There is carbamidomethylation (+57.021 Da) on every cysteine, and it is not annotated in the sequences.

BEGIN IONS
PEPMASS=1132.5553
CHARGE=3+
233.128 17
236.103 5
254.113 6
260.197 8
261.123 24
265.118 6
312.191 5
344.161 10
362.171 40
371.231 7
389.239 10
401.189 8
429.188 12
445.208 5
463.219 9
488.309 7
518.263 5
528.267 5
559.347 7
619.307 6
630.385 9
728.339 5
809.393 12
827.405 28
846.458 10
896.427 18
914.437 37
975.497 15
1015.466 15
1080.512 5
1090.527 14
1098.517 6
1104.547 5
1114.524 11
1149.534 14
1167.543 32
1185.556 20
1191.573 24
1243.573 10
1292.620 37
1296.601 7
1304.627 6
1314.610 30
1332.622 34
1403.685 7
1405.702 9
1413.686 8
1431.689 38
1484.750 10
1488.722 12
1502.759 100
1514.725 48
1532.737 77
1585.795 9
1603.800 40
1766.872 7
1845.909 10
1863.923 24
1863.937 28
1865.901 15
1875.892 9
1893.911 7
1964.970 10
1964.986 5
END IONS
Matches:
1. GFSHPTTVSPSSFVTPYTPLTTDESEAAVEIK, 0.99
Chemical formula: C152H231N35O53
Precursor mass error: -0.5 ppm
Explained intensity: 87%
Backbone bonds with an ion: 23 of 31
Stretches of unproven order: G1-H4, P5-T7, P10-S11, S25-E26, I31-K32
Assignments:
233.128 PY-CO internal
260.197 y2
261.123 PY internal
265.118 YT internal
312.191 TPL internal
344.161 TPY-H2O internal
362.171 TPY internal
371.231 y3-H2O
389.239 y3
429.188 b4
463.219 TPYT internal
488.309 y4
518.263 PSSFV internal
528.267 PLTTD internal
559.347 y5
619.307 PSSFVT internal
630.385 y6
728.339 b7
809.393 b8-H2O
827.405 b8
846.458 y8
896.427 b9-H2O
914.437 b9
975.497 y9
1080.512 b11-H2O
1090.527 y10
1098.517 b11
1167.543 b12-H2O
1185.556 b12
1191.573 y11
1292.620 y12
1304.627 a13
1314.610 b13-H2O
1332.622 b13
1405.702 y13
1413.686 b14-H2O
1431.689 b14
1484.750 y14-H2O
1502.759 y14
1514.725 b15-H2O
1532.737 b15
1585.795 y15-H2O
1603.800 y15
1766.872 y16
1845.909 y17-H2O
1863.923 y17
1865.901 a18
1875.892 b18-H2O
1893.911 b18
1964.970 y18

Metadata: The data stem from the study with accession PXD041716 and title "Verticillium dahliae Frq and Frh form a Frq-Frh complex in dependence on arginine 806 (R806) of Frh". Sample from Verticillium dahliae JR2. Sample details: strain: JR2; material: mycelium; medium: simulated xylem medium; time: 2 days; extract: GFP pull-down eluate. Proteins were subjected to digestion with trypsin. Source instrument: Q Exactive HF. Fragment peaks have been charge-reduced to 1+ wherever their charge could be determined.